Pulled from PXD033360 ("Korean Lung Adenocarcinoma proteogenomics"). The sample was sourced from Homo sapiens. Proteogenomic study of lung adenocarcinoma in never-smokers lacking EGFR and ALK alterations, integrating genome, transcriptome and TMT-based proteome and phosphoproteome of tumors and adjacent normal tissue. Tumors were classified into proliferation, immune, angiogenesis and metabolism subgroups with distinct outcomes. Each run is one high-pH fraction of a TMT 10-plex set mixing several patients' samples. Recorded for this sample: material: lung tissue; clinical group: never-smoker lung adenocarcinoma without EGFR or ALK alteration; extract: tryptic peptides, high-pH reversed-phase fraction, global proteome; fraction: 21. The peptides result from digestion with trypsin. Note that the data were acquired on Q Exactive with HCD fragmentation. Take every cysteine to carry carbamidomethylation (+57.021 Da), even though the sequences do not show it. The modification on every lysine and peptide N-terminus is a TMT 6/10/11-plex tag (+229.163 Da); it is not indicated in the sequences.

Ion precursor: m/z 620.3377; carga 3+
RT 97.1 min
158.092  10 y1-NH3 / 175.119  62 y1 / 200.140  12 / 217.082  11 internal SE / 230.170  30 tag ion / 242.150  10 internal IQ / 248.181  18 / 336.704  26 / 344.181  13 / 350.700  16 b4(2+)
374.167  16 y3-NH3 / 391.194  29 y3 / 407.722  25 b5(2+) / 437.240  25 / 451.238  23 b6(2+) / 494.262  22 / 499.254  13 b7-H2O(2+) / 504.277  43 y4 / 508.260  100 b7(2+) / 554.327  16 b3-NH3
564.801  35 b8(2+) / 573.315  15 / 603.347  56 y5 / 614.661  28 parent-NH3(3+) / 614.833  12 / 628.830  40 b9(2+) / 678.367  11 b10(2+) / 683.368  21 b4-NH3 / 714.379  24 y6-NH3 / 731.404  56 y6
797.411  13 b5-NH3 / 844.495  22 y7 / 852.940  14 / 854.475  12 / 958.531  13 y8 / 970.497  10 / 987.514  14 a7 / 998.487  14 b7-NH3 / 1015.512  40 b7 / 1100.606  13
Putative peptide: RANENSNIQVLSER
Assignment confidence: 99%
PTMs: only the fixed ones
Formula: C73[13C]4H132N25[15N]O27
Matched intensity: 81%
Bond coverage: 9 of 13
From protein: Pre-mRNA 3'-end-processing factor FIP1 (FIP1L1, Q6UN15)
Position in protein: 331-344
Order not shown by the fragments: R1-E4, S12-E13